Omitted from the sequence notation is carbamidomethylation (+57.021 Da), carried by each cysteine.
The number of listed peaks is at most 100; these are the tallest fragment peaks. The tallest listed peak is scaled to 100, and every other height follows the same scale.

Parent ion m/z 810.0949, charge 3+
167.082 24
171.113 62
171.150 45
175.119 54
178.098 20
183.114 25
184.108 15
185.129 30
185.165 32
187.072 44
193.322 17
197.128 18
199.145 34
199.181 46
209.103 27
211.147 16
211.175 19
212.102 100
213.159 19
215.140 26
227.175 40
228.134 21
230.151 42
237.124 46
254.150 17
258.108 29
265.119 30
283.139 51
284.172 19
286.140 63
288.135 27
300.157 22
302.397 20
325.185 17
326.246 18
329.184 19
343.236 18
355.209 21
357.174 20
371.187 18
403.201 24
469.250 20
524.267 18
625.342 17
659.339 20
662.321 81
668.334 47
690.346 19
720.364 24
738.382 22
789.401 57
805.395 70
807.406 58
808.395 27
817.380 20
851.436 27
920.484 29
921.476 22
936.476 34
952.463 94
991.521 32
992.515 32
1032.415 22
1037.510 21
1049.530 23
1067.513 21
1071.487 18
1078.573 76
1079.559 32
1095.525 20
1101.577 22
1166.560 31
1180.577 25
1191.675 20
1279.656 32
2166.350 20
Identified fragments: no ion series assigned
Best hit: no reliable match

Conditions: Taxon: Homo sapiens. The sample: material: wound fluid; clinical group: fingertip amputation wound; treatment: silicone finger cap. Digestion was done with trypsin. Acquired on Q Exactive HF.